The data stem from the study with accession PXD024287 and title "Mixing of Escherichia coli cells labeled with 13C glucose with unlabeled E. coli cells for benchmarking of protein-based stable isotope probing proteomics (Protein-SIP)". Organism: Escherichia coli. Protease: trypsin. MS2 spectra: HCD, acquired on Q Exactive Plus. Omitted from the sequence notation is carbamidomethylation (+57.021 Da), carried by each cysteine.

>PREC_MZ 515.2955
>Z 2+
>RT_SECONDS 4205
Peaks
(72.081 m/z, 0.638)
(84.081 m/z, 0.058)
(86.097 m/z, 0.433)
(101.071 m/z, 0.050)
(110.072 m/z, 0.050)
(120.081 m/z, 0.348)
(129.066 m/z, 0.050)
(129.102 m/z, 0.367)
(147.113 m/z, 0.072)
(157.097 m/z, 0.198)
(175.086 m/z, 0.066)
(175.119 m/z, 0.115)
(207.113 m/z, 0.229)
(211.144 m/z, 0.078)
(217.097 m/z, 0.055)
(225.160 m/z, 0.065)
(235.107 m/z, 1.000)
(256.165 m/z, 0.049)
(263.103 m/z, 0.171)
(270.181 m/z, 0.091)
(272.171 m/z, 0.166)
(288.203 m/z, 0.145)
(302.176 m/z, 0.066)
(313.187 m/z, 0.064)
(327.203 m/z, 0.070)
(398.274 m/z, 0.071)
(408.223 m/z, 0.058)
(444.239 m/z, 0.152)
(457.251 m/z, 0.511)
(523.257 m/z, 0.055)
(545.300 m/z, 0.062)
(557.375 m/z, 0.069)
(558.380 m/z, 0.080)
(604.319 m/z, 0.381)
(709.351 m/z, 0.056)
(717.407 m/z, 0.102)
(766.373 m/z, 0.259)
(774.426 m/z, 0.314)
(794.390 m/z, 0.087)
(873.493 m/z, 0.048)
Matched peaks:
175.119 → y1
457.251 → y4
604.319 → y5
717.407 → y6
774.426 → y7
873.493 → y8
157.097 → b2
256.165 → b3
313.187 → b4
129.102 → a2
270.181 → internal-VGL
72.081 → immonium V
86.097 → immonium L/I
120.081 → immonium F
Candidate peptides:
#1 GVVGLFPANR (very strong)
Modified residues: none | Calculated monoisotopic mass: 1028.5767 Da | Precursor mass error: -0.3 ppm | Bonds covered: 6 of 9 | Source protein: Methionine synthase (metH, P13009) | Protein positions: 997-1006 | Species: Escherichia coli | Measured neutral mass: 1028.576 Da | Order not shown by the fragments: G1-V2, P7-N9